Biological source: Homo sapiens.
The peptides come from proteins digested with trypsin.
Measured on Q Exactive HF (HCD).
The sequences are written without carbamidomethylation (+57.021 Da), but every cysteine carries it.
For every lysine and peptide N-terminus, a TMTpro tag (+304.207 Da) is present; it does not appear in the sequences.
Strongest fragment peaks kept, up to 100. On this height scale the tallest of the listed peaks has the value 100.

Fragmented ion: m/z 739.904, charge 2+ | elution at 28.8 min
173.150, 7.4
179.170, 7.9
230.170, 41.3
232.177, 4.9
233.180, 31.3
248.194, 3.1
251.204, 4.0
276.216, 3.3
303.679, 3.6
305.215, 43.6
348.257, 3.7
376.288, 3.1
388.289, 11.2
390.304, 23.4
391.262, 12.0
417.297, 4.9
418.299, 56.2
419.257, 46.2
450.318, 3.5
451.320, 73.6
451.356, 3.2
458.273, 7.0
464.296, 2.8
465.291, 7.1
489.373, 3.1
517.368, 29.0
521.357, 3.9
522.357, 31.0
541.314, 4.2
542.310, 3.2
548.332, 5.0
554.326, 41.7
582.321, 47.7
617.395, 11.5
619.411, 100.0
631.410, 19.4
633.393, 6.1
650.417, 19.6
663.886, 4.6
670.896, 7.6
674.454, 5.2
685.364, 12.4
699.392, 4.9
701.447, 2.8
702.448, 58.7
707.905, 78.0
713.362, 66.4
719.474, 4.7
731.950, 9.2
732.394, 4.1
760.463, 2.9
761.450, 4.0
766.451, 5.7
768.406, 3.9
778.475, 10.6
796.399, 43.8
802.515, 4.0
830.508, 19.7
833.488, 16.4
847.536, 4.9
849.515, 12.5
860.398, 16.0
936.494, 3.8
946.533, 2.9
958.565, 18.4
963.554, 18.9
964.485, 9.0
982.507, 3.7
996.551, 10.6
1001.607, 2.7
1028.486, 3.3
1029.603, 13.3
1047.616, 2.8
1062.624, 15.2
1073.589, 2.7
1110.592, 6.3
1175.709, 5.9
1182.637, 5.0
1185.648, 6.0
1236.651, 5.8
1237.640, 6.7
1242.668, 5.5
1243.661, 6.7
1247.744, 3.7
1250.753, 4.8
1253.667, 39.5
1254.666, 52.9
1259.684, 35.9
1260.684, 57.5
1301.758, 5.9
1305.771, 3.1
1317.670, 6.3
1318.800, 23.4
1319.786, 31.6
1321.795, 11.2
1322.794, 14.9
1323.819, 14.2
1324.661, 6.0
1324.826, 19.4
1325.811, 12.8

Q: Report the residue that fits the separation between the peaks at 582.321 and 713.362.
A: Delta = 131.041; match: methionine (M) (residue mass 131.040).

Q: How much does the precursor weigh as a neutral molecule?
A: Multiplying (m/z − 1.00728) by 2 gives a neutral mass of 1477.793 Da.

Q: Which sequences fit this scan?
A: NYMM(+15.99)PAK
Est. probability: 99%

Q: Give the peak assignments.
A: 619.411 -> y3 | 707.905 -> p-CH4SO++ | 451.320 -> y1 | 713.362 -> b3 | 702.448 -> y4-CH4SO | 582.321 -> b2 | 419.257 -> b1 | 796.399 -> b4-CH4SO | 305.215 -> cleaved tag | 554.326 -> a2 | 522.357 -> y2 | 833.488 -> y5-CH4SO | 860.398 -> b4 | 685.364 -> a3 | 391.262 -> a1 | 996.551 -> y6-CH4SO | 964.485 -> b6-CH4SO | 766.451 -> y4 | 1028.486 -> b6

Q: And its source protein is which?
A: Leucine--tRNA ligase, cytoplasmic (LARS1, Q9P2J5), residues 915 to 921.

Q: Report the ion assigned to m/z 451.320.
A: mz=451.320; ion=y1; description=the last residue (K), charge 1+

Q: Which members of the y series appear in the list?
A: y1, y2, y3 and y4.